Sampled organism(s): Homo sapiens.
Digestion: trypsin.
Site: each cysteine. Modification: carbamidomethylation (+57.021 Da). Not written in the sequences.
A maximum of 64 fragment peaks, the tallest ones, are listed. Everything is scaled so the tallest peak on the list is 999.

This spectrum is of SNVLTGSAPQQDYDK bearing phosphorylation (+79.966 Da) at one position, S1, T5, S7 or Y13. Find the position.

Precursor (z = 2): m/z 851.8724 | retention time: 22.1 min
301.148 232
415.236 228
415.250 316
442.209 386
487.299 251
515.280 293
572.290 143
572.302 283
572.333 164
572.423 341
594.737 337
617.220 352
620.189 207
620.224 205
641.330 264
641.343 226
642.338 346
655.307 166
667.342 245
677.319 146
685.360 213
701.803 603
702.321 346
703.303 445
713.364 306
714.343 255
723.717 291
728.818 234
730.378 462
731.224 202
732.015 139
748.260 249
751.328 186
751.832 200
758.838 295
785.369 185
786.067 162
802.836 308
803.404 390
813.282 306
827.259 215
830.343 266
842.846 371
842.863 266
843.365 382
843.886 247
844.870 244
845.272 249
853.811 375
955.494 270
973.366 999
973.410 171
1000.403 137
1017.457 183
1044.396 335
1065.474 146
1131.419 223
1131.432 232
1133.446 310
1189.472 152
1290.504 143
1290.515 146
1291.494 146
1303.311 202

When tested against b8 at 730.378, y7 at 973.366 and y8 at 1044.396, the placement at Y13 holds and the placement at S7 does not. Localization to Y13 is in line with y10^2 at 594.737, b8 at 730.378 and y7 at 973.366; localization to T5 is not. A modification at Y13 accounts for y12^2 at 701.803, b8 at 730.378 and y7 at 973.366, whereas one at S1 does not. The residue carrying it is Y13: SNVLTGSAPQQDY(+79.97)DK.

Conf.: 99%
Assigned peaks: 973.37: y7, 701.80: y12^2, 730.38: b8, 843.37: p-17^2, 594.74: y10^2, 1044.40: y8, 515.28: b5, 572.30: b6, 955.49: b10, 842.86: p-18^2, 641.33: b7-18, 748.26: y5, 301.15: b3, 1131.43: y9, 827.26: int(PQQDY(+79.97)D), 620.19: y4, 731.22: y5-17, 751.83: y13^2 iso1, 751.33: y13^2